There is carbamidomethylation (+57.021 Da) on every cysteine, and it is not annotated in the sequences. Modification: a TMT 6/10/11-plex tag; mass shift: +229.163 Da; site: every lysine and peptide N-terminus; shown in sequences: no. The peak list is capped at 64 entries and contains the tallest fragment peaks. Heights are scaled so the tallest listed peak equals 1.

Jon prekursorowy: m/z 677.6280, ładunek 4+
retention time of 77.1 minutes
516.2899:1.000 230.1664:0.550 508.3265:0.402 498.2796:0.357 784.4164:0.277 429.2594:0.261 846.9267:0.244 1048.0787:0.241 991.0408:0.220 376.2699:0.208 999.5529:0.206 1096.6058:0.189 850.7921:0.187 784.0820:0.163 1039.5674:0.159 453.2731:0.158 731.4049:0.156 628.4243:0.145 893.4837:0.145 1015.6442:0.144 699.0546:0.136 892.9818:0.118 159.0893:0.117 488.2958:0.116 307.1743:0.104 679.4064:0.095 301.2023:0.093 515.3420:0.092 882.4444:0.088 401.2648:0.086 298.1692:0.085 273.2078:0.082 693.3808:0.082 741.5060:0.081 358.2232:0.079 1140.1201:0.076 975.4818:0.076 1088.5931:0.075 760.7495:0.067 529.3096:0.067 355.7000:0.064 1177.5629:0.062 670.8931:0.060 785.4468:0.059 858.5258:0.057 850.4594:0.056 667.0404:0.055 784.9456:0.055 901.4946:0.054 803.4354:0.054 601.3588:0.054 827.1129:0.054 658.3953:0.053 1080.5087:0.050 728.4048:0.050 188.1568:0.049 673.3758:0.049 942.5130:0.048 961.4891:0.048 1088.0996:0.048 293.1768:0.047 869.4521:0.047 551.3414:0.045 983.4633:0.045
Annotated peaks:
- 376.2699: y1 +K
- 1015.6442: y6
- 508.3265: y6(2+)
- 601.3588: y8(2+) +AD
- 679.4064: y9(2+) +R
- 453.2731: y9(3+)
- 529.3096: y11(3+) +LD
- 901.4946: y13(2+) +SE
- 999.5529: y15(2+) +PV
- 1048.0787: y16(2+) +P
- 699.0546: y16(3+)
- 1096.6058: y17(2+) +P
- 731.4049: y17(3+)
- 1140.1201: y18(2+) +S
- 301.2023: b1 +A
- 358.2232: b2 +G
- 429.2594: b3 +A
- 516.2899: b4 +S
- 846.9267: b15(2+)
- 882.4444: b16(2+) +A
- 975.4818: b17(2+) +W
- 515.3420: y2-17
- 628.4243: y3-17
- 741.5060: y4-17
- 670.8931: y9-17(2+)
- 728.4048: y10-17(2+)
- 784.9456: y11-17(2+)
- 892.9818: y13-17(2+)
- 942.5130: y14-17(2+)
- 991.0408: y15-17(2+)
- 1039.5674: y16-17(2+)
- 1088.0996: y17-17(2+)
- 498.2796: b4-18
- 273.2078: a1
- 401.2648: a3
- 488.2958: a4
- 673.3758: parent-17(4+)
- 159.0893: W immonium
- 230.1664: cleaved tag
- 785.4468: y11-17(2+) 13C
- 893.4837: y13-17(2+) 13C
- 1088.5931: y17-17(2+) 13C
Candidate: AGASPPPVSELDRADAWLLRK 99%
Modified residues: only the fixed ones; Mass error: -14.5 ppm; Backbone bonds with an ion: 14 of 20; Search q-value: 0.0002; Protein match: Transmembrane protein 160 (Tmem160, Q9D938); Position in protein: 45-65

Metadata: Taxon: Mus musculus. Experimental condition: run type: fraction series; material: striatum; mixed conditions: vehicle + L-dopa and sitagliptin + L-dopa; fraction: fraction 11. The digesting enzyme was trypsin. The instrument was Orbitrap Exploris 240, and the fragmentation method was HCD.